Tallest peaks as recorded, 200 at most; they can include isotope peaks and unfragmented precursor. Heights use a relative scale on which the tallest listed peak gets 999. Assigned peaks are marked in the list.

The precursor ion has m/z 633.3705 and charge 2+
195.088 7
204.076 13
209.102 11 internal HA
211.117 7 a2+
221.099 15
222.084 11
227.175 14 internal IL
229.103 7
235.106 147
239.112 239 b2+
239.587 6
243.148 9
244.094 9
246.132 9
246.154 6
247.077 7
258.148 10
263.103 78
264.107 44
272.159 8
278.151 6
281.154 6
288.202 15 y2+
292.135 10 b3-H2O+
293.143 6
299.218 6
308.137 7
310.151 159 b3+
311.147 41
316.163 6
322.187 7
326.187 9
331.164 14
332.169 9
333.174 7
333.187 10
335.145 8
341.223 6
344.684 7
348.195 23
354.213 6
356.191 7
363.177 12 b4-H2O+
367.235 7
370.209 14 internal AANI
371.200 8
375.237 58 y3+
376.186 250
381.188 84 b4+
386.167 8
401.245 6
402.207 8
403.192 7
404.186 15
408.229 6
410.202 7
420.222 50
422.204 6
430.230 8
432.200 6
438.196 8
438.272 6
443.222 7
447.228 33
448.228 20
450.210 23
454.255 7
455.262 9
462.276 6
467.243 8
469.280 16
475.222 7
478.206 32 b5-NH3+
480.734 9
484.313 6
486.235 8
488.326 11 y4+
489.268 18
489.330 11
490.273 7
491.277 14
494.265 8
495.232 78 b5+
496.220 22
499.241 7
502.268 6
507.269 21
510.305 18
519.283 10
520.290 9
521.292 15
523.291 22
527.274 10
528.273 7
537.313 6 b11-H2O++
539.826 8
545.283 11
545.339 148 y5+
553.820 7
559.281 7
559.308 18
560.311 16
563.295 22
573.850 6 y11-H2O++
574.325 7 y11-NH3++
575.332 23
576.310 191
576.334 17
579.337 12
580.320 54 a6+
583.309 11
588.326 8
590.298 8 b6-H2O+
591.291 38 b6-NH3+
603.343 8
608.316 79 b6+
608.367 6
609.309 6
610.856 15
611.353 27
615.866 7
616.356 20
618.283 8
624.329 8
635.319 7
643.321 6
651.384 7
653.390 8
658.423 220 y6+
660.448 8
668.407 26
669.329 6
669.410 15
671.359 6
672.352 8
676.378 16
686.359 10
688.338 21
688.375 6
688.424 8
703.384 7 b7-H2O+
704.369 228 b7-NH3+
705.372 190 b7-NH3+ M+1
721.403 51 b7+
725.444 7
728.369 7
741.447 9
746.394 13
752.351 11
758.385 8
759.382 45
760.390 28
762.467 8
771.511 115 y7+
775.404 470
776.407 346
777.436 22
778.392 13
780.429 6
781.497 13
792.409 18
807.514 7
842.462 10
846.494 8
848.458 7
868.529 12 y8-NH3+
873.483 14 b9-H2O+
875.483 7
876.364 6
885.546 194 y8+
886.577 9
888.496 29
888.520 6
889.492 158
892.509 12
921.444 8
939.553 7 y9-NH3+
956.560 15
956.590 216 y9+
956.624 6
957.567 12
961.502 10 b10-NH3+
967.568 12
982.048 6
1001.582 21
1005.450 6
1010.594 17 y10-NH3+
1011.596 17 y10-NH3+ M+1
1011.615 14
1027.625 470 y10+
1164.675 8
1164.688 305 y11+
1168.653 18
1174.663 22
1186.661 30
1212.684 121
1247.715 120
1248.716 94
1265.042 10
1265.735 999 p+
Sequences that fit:
  THAANILGISIR | 0.99
Modified residues: none; Formula: C55H96N18O16; Mass error: +1.0 ppm; Share of listed intensity explained: 52%; Bond coverage: 10 of 11; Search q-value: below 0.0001; Protein: Transcriptional regulatory protein FlbD (flbD, P17899); Precursor neutral mass: 1264.726 Da
Likely co-fragmented peptide: DFLIAQGVSSAR (2+, m/z 632.34): 246.154 -> y2+, 263.103 -> b2+, 333.187 -> y3+, 376.186 -> b3+, 420.222 -> y4+, 489.268 -> b4+, 560.311 -> b5+, 576.310 -> y6+, 775.404 -> y8+, 888.496 -> y9+

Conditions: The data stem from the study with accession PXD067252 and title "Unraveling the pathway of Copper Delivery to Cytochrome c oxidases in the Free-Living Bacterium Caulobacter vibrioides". Organism(s): Caulobacter vibrioides NA1000. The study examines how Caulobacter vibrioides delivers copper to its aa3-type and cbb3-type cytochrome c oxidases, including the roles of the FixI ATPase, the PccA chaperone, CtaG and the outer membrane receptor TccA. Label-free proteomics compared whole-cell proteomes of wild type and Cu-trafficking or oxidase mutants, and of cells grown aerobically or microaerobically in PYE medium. Recorded for this sample: strain: NA1000; material: whole cells. Digestion protease: trypsin. Source instrument: timsTOF Pro.